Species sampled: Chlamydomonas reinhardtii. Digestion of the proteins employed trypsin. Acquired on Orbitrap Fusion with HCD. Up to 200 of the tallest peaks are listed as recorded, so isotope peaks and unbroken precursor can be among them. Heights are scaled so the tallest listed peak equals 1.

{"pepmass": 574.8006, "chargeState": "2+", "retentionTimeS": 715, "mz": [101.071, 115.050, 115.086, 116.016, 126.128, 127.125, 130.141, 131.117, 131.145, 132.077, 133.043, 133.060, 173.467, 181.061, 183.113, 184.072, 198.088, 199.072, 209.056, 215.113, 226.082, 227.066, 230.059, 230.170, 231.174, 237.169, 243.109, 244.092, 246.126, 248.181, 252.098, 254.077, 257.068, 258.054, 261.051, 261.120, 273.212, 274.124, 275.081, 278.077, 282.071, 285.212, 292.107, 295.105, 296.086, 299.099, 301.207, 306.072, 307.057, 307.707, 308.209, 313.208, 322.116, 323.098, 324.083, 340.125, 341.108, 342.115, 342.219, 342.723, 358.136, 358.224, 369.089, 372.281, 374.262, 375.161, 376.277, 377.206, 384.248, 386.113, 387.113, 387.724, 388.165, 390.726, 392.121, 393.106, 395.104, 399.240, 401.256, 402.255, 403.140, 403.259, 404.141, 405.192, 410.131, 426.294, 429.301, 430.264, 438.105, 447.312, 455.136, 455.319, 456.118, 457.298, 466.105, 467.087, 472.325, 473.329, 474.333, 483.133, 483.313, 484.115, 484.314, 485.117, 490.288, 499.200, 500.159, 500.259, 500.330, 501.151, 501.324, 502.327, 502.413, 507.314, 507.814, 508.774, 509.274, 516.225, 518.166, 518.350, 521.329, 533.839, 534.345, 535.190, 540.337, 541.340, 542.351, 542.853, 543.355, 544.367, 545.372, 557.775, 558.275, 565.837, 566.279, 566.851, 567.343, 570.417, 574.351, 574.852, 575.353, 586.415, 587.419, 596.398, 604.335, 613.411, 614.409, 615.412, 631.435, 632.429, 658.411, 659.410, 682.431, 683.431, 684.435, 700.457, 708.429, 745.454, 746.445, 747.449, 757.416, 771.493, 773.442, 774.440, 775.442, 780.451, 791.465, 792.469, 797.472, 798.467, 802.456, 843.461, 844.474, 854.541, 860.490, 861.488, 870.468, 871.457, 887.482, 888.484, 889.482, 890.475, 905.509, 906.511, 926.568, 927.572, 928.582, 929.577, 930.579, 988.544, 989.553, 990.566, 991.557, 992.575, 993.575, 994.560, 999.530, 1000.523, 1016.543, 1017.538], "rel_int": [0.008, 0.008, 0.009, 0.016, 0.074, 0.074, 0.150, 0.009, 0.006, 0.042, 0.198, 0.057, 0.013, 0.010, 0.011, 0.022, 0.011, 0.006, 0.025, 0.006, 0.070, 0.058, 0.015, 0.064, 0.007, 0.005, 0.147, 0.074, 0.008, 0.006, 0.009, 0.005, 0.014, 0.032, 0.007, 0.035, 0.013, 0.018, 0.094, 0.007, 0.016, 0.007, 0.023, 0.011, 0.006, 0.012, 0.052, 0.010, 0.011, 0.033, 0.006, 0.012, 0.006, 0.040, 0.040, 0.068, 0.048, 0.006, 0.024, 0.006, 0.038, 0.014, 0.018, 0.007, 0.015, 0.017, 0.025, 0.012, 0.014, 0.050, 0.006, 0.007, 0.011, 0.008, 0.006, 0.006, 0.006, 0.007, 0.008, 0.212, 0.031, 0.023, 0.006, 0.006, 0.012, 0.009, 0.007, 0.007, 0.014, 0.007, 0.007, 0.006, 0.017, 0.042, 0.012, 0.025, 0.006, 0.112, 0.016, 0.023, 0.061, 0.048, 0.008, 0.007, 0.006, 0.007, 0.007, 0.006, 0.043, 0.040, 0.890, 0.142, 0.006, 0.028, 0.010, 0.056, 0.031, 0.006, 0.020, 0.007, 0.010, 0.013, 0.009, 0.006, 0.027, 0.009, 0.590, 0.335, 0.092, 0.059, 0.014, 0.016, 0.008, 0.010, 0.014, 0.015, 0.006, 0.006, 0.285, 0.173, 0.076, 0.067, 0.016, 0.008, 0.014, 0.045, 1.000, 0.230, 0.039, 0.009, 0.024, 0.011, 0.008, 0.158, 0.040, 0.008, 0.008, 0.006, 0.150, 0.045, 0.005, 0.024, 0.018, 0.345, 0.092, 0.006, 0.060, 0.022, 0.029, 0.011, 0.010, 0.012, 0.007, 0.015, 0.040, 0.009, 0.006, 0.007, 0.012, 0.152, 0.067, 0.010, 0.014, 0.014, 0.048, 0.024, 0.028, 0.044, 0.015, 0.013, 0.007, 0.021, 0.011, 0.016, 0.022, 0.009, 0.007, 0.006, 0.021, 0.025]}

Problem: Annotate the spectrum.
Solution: 101.07 is imm(Q), 115.05 is y1-H2O, 126.13 is tag reporter, 127.13 is tag reporter, 130.14 is tag reporter, 131.15 is tag reporter, 133.04 is imm(C(cam)), 133.06 is y1, 230.17 is intact tag, 231.17 is intact tag 13C, 243.11 is y2-H2O, 244.09 is y2-NH3, 246.13 is internal-LC[Carbamidomethyl]-CO, 261.12 is y2, 273.21 is a1, 274.12 is internal-LC[Carbamidomethyl], 275.08 is internal-C[Carbamidomethyl]N, 301.21 is b1, 358.14 is y3-NH3, 374.26 is a2, 375.16 is y3, 384.25 is b2-H2O, 388.17 is internal-LC[Carbamidomethyl]N, 402.26 is b2, 403.14 is internal-C[Carbamidomethyl]NQ, 403.26 is b2 13C, 404.14 is internal-C[Carbamidomethyl]NQ 13C, 473.33 is a3, 474.33 is a3 13C, 483.31 is b3-H2O, 484.31 is b3-H2O 13C, 501.32 is b3, 502.33 is b3 13C, 516.23 is internal-LC[Carbamidomethyl]NQ, 518.17 is y4-NH3, 535.19 is y4, 586.42 is a4, 587.42 is a4 13C, 596.40 is b4-H2O, 614.41 is b4, 615.41 is b4 13C, 746.45 is a5, 747.45 is a5 13C, 774.44 is b5, 775.44 is b5 13C, 860.49 is a6, 861.49 is a6 13C, 870.47 is b6-H2O, 871.46 is b6-NH3, 888.48 is b6, 889.48 is b6 13C, 988.54 is a7, 989.55 is a7 13C, 1016.54 is b7, 1017.54 is b7 13C

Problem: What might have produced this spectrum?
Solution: [TMT6plex]-ATVLC[Carbamidomethyl]NQN
Assignment confidence: 0.99
Could also be: n/a

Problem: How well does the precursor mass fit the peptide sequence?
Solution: The theoretical value, m/z 574.8002, yields a relative error of +0.7 ppm.

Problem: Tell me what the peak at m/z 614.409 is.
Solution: The annotation at m/z 614.409 is b4, which stands for the first 4 residues (ATVL), charge 1+.

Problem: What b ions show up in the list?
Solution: b1, b2, b3, b4, b5, b6 and b7.

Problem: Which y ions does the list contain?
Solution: y1, y2, y3 and y4.